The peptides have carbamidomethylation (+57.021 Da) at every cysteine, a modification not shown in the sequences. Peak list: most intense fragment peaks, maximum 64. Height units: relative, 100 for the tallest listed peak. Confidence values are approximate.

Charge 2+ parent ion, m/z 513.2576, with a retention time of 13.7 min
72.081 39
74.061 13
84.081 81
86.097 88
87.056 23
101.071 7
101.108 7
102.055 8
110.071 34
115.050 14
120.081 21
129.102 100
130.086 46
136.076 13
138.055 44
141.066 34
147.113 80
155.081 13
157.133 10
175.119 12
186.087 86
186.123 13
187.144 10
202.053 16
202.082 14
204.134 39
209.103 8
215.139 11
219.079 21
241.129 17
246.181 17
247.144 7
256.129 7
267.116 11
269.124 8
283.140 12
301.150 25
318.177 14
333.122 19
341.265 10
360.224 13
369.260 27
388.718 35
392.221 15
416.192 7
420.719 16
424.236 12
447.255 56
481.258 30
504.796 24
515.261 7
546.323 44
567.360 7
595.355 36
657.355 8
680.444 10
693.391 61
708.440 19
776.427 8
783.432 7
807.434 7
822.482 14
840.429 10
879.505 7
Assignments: y1-H2O at 129.102; b3 at 186.087; Imm-K-NH3 at 84.081; y1 at 147.113; y6 at 693.391; y4 at 447.255; y1-NH3 at 130.086; y5 at 546.323; Imm-V at 72.081; y7-CH4SO^2+ at 388.718; parent-CH4SO^2+ at 481.258; int(VSN) at 301.150; a2 at 87.056; Imm-F at 120.081; b4 at 333.122; y2 at 246.181; y7^2+ at 420.719; b2 at 115.050; y3 at 360.224; int(VSN-H2O) at 283.140; y7 at 840.429; b4-CH4SO at 269.124; y7-CH4SO at 776.427; b6-CH4SO at 515.261; b5-CH4SO at 416.192; Imm-K at 101.108
Peptide: GGAM(+15.99)FVSNVK
Estimated confidence: firm, 99%
Chemical formula: C44H72N12O14S
Theoretical neutral mass: 1024.5012 Da
Protein match: Type IV pilus assembly PilZ (Cthe_2893, A3DJG2)
Taxon: Acetivibrio thermocellus
Residues whose order the peaks leave open: none

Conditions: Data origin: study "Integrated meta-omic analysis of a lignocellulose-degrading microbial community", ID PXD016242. Sample details: organism: SEM1b microbial consortium (Ruminiclostridium thermocellum, Coprothermobacter proteolyticus, Methanothermobacter thermautotrophicus and others); material: cells from culture; medium: spruce cellulose medium; time: 13 h. Digestion: trypsin. Which instrument and fragmentation? Q Exactive and HCD.